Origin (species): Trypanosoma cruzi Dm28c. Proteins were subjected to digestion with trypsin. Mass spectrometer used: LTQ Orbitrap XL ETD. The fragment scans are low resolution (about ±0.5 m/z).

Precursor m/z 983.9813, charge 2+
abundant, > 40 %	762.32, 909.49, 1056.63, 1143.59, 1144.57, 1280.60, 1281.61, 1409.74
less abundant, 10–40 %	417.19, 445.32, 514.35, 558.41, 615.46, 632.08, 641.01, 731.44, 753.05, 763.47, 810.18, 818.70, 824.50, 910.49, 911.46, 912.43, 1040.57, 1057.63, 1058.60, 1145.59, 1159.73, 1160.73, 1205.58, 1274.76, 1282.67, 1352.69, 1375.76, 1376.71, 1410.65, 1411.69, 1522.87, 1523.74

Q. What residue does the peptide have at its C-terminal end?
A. Arginine, written R.

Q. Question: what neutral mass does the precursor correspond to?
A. It comes to 1965.948 Da, via (m/z − 1.00728) × 2.

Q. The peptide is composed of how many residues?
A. 16 amino acid residues.

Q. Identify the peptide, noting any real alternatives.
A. [Acetyl]-SSDIIEHSFFFTPLER, almost certain

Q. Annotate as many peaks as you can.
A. y3 or a4 at 417.19 | b4 at 445.32 | y4 at 514.35 | b5 at 558.41 | y5 at 615.46 | y10-18^2+ at 632.08 | y10^2+ at 641.01 | y12-18^2+ at 753.05 | y6 at 762.32 | y6 isotope at 763.47 | y13^2+ at 818.70 | b7 at 824.50 | y7 at 909.49 | y7 isotope at 910.49 | b8 at 911.46 | b8 isotope at 912.43 | b9-18 at 1040.57 | y8 at 1056.63 | y8 isotope at 1057.63 | y9 at 1143.59 | y9 isotope at 1144.57 | b10 at 1205.58 | y10 at 1280.60 | y10 isotope at 1281.61 | b11 at 1352.69 | y11 at 1409.74 | y11 isotope at 1410.65 | y12 at 1522.87 | y12 isotope at 1523.74

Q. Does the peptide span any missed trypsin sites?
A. There are none.

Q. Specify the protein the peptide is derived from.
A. ethanolamine-phosphate cytidylyltransferase (C4B63_4g272, A0A2V2VZ53), residues 2 to 17; the same sequence is also encoded elsewhere (other genes: 3).

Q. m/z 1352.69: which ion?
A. m/z 1352.69 represents b11, namely the first 11 residues (SSDIIEHSFFF), charge 1+.

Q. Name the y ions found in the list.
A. y4, y5, y6, y7, y8, y9, y10, y11, y12 and y13.